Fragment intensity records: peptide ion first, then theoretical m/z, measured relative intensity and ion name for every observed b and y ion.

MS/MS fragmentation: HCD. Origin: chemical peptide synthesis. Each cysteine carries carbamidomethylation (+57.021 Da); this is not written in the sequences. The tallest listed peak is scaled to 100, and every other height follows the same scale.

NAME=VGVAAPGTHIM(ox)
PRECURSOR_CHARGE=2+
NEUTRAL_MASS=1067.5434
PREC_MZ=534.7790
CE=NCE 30
# m/z,rel_int,Annotation
157.097,12,b2
256.166,24,b3
327.203,11,b4
336.163,16,y6 2+
371.681,4,y7 2+
398.240,8,b5
416.196,6,y3
517.244,4,y4
574.265,5,y5
671.318,100,y6
742.355,32,y7
813.392,42,y8
969.482,9,y10
//

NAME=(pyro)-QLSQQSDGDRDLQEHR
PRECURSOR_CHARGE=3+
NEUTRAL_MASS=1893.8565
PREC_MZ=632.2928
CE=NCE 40
# m/z,rel_int,Annotation
175.119,65,y1
225.123,20,b2
312.178,53,y2
440.214,4,b4
441.220,12,y3
477.249,32,y7 2+
534.763,3,y8 2+
563.273,100,y9 2+
568.273,2,b5
569.279,13,y4
620.787,29,y10 2+
655.305,7,b6
664.303,50,y11 2+
682.363,19,y5
728.332,25,y12 2+
797.390,9,y6
835.878,2,y14 2+
//

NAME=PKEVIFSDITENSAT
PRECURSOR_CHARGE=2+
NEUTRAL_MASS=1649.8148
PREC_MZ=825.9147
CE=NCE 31
# m/z,rel_int,Annotation
120.066,33,y1
191.103,26,y2
226.155,64,b2
278.135,7,y3
355.198,49,b3
392.178,12,y4
454.266,74,b4
515.284,3,b9 2+
521.220,6,y5
565.808,13,b10 2+
567.350,100,b5
622.268,11,y6
630.330,11,b11 2+
687.351,32,b12 2+
714.419,66,b6
730.867,42,b13 2+
735.352,7,y7
766.386,9,b14 2+
801.451,23,b7
937.411,3,y9
1029.562,70,b9
1130.609,38,b10
1259.652,42,b11
1373.695,18,b12
1460.727,10,b13
//

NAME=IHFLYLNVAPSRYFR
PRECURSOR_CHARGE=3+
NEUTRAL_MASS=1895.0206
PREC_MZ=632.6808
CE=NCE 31
# m/z,rel_int,Annotation
175.119,4,y1
251.150,29,b2
398.219,11,b3
511.303,1,b4
555.296,3,y9 2+
611.838,6,y10 2+
674.366,1,b5
693.370,16,y11 2+
749.912,35,y12 2+
823.446,100,y13 2+
825.437,1,y6
891.976,3,y14 2+
//

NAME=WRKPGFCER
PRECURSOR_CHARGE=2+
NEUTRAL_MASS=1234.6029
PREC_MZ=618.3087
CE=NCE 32
# m/z,rel_int,Annotation
175.119,68,y1
304.162,7,y2
343.188,30,b2
447.219,14,y7 2+
471.283,30,b3
525.269,12,y8 2+
531.253,7,b8 2+
765.335,100,y6
893.430,57,y7
1061.499,20,b8
//

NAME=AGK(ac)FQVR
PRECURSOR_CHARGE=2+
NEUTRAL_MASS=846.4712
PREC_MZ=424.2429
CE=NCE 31
# m/z,rel_int,Annotation
129.066,7,b2
175.119,17,y1
274.187,11,y2
299.171,27,b3
360.214,8,y5 2+
388.724,2,y6 2+
402.246,26,y3
549.314,100,y4
719.420,18,y5
776.441,21,y6
//